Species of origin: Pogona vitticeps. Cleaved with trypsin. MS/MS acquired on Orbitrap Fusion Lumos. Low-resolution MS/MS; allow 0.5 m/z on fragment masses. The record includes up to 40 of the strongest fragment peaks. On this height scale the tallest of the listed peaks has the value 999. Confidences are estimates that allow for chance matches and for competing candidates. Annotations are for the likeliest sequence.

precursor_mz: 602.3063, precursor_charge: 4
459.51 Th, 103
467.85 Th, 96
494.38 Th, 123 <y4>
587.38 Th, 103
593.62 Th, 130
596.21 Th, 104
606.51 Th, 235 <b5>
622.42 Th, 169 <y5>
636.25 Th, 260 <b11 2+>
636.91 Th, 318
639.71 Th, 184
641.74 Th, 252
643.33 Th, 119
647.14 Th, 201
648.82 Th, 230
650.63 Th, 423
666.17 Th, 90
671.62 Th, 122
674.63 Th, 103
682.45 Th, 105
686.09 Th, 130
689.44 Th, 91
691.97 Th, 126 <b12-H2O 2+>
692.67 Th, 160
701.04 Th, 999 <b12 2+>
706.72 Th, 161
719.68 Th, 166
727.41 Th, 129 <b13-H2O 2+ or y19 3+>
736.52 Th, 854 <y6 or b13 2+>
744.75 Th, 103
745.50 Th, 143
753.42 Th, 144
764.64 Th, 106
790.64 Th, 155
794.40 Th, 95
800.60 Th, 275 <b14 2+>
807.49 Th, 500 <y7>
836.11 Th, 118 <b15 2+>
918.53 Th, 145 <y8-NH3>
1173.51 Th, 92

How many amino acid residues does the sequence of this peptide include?
The peptide has 21 residues.

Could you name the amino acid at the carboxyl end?
Lysine (K)

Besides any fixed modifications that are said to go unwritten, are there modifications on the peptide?
No, none to report.

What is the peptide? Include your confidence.
VKSYKHQAEEAEAQANQYLAK - 99%